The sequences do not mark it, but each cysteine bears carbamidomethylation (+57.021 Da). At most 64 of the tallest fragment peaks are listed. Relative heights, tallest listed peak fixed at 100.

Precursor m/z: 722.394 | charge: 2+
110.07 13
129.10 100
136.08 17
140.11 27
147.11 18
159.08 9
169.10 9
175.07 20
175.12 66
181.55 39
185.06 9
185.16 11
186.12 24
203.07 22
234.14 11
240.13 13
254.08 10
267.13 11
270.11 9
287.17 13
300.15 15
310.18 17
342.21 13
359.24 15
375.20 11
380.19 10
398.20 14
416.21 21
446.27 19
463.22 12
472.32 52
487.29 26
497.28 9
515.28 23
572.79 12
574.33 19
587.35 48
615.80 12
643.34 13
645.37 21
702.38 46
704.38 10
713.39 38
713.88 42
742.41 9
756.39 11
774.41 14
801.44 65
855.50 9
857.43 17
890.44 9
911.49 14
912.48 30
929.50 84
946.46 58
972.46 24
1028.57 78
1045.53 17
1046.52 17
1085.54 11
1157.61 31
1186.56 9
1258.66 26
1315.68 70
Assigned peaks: 929.50: y(7) | 1028.57: y(8) | 1315.68: y(11) | 175.12: y(1) | 801.44: y(6) | 472.32: y(3) | 587.35: y(4) | 702.38: y(5) | 713.88: precursor-17(2+) | 713.39: precursor-18(2+) | 1157.61: y(9) | 912.48: y(7)-17 | 1258.66: y(10) | 487.29: a(5) | 972.46: b(9) | 186.12: b(2) | 515.28: b(5) | 416.21: b(4) | 857.43: b(8) | 359.24: y(2) | 398.20: b(4)-18 | 911.49: y(7)-18 | 643.34: b(6) | 342.21: y(2)-17 | 287.17: b(3) | 1085.54: b(10) | 742.41: b(7) | 159.08: internal GT | 497.28: b(5)-18 | 169.10: b(2)-17
Matches:
  KGTEVQVDDIK(prop)R [highly likely]
Formula: C61H106N18O22
Explained intensity: 60%
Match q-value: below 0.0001
Protein's organism: Homo sapiens

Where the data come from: Species in the dataset: Escherichia coli and Homo sapiens. Protease used: trypsin. Instrument: Orbitrap Eclipse; fragmentation: HCD.